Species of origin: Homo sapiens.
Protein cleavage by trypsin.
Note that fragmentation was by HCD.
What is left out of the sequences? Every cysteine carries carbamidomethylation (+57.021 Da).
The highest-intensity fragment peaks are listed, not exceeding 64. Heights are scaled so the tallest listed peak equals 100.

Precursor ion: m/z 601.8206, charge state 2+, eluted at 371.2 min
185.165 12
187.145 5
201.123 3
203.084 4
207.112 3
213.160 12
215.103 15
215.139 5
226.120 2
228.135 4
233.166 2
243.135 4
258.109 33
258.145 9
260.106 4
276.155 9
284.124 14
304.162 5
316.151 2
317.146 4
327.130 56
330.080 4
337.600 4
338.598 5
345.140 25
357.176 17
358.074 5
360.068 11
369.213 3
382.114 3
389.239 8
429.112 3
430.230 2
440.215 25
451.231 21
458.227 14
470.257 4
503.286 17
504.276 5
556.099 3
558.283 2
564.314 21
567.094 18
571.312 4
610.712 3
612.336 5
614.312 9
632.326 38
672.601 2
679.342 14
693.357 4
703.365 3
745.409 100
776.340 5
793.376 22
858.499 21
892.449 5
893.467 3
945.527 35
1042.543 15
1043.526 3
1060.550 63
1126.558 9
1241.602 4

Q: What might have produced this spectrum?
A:
- (+43.01)-VDSLLENLEK: confident, 99%

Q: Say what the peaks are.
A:
y2: 276.155
y3: 389.239
y4: 503.286
y5: 632.326
y6: 745.409
y7: 858.499
y8: 945.527
y9: 1060.550
b2: 258.109
b3: 345.140
b4: 458.227
b5: 571.312
y2-H2O: 258.145
y5-H2O: 614.312
y9-H2O: 1042.543
y9-NH3: 1043.526
b3-H2O: 327.130
b4-H2O: 440.215
a3: 317.146
a4: 430.230
internal SL: 201.123
internal LE-CO: 215.139
internal NL: 228.135
internal LE: 243.135
internal DSL: 316.151
internal LEN: 357.176